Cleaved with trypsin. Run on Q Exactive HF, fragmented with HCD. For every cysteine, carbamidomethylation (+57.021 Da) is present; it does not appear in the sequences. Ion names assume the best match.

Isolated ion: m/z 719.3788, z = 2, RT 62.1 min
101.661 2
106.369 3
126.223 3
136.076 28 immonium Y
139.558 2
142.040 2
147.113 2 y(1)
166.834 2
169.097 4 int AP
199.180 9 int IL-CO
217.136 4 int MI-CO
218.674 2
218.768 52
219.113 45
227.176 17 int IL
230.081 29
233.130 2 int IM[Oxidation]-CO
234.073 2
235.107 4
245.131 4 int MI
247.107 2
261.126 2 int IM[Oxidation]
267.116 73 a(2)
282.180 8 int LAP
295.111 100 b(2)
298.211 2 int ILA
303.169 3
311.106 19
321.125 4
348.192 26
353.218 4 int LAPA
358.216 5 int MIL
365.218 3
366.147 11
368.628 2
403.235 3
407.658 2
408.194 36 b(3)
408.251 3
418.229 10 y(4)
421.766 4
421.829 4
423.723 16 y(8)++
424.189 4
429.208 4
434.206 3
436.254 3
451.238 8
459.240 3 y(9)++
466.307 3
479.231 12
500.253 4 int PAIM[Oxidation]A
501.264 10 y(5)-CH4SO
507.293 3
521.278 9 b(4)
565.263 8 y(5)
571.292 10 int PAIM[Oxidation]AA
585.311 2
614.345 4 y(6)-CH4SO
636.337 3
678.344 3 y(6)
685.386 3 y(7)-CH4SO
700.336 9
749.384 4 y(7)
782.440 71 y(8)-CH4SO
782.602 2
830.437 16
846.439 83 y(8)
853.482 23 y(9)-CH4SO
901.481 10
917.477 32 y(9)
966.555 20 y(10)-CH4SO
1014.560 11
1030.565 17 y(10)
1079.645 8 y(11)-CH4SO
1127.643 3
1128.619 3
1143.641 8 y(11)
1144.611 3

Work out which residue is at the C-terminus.
K (lysine).

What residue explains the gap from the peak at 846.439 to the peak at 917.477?
Subtraction gives 71.038, which matches the residue mass of alanine (A) (71.037).

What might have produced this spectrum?
YMILAPAIM[Oxidation]AAEK, probability 99%

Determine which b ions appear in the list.
b2, b3 and b4.

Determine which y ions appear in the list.
y1, y4, y5, y6, y7, y8, y9, y10 and y11.

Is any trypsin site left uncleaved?
No site was missed.